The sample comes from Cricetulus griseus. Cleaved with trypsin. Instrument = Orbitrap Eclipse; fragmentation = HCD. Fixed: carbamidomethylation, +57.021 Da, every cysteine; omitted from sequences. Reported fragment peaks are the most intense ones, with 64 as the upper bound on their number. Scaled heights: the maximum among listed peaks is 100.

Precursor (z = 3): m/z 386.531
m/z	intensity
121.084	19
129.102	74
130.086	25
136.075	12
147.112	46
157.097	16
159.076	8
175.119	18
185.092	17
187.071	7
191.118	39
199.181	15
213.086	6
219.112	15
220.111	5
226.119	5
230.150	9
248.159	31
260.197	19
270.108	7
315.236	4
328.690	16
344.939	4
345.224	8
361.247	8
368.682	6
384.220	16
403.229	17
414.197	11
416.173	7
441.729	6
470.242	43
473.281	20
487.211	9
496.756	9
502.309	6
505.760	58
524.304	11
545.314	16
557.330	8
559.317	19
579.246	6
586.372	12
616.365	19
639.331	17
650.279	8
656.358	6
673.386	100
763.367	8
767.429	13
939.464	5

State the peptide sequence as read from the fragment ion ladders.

The neutral mass is 1156.571 Da for the 3+ precursor at m/z 386.531.

y ions read from the C-terminal end; the starting point is water plus a proton (19.018):
y1 147.112: +128.094 = K
y2 248.159: +101.047 = T
y3 361.247: +113.088 = L/I
y4 524.304: +163.057 = Y
y5 639.331: +115.027 = D
y6 767.429: +128.098 = K
y8 939.464: +172.035 = possibly D + G (order not shown)
From the final y ion to the whole peptide (MH+): 218.11 = possibly A + F (order not shown)

These singly charged ions give only part of the sequence: <218.11><172.035>KDYLTK. I and L are not distinguished.

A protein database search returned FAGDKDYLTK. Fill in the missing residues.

Gap 218.11 -> FA (218.106)
Gap 172.035 -> GD (172.048)
The whole peptide comes to 1156.576 Da, against 1156.571 measured.

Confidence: very strong, 99%
Assigned peaks: {"129.102": "y1-H2O", "505.760": "y9++", "147.112": "y1", "470.242": "y8++", "191.118": "a2", "248.159": "y2", "130.086": "y1-NH3", "639.331": "y5", "384.220": "y6++", "219.112": "b2", "767.429": "y6", "136.075": "Imm-Y", "524.304": "y4", "230.150": "y2-H2O", "496.756": "y9-H2O++", "361.247": "y3", "416.173": "GDKD internal", "441.729": "y7++", "939.464": "y8"}